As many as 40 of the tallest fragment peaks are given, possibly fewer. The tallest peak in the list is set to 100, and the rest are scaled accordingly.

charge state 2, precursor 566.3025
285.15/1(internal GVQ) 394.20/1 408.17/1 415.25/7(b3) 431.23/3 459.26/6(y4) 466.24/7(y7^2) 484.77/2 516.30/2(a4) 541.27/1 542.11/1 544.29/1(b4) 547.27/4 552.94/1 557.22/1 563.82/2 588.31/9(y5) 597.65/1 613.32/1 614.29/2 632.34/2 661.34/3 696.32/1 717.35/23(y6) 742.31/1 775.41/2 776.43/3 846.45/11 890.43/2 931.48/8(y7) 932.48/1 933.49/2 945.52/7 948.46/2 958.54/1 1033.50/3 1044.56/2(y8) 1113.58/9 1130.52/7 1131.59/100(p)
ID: SLK(+86.04)EEGVQR
Conf.: 90%
Next best: none found
Molecular formula: C47H82N14O18 | Calculated mass: 1130.5932 Da | Mass error: -2.4 ppm | Bond coverage: 5 of 8 | Protein's organism: Mus musculus | Measured neutral mass: 1130.590 Da

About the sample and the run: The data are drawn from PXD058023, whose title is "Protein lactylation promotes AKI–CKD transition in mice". The biological source of the sample is Mus musculus. Conditions of this sample: material: kidney. The peptides result from digestion with trypsin. The measurements were made on timsTOF Pro. Fragment peaks have been charge-reduced to 1+ wherever their charge could be determined.